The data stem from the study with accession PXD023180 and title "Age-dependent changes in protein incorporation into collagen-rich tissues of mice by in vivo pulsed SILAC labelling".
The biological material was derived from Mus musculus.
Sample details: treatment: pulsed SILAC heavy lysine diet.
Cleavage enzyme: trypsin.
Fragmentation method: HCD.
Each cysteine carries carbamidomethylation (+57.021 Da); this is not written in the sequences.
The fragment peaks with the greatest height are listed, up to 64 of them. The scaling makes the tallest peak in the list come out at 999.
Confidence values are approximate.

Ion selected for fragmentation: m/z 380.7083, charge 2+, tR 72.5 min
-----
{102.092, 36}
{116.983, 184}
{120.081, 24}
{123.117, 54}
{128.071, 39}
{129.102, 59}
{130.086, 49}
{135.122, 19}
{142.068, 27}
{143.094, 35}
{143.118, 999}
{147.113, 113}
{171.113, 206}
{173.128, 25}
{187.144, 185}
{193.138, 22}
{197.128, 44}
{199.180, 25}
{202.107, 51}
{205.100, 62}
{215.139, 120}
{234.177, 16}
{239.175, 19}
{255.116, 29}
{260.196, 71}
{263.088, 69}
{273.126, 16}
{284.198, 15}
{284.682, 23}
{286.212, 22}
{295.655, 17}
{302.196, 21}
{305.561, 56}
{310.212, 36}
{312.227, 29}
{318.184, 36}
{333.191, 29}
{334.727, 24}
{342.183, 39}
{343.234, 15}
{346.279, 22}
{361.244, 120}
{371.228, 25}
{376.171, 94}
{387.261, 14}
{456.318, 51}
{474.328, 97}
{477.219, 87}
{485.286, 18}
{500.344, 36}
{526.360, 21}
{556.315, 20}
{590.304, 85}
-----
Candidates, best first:
- AVLTIDE (0.85)
Calculated mass: 759.4014 Da
Mass error: +0.8 ppm
Intensity explained: 52%
Backbone bonds with an ion: 4 of 6
Neutral mass: 759.402 Da
Specificity: one end was not made by the enzyme
Peak identities: 143.118 a2, 171.113 b2, 187.144 internal LT-CO, 197.128 internal LT-H2O, 215.139 internal LT, 263.088 y2, 284.198 b3, 376.171 y3, 477.219 y4, 590.304 y5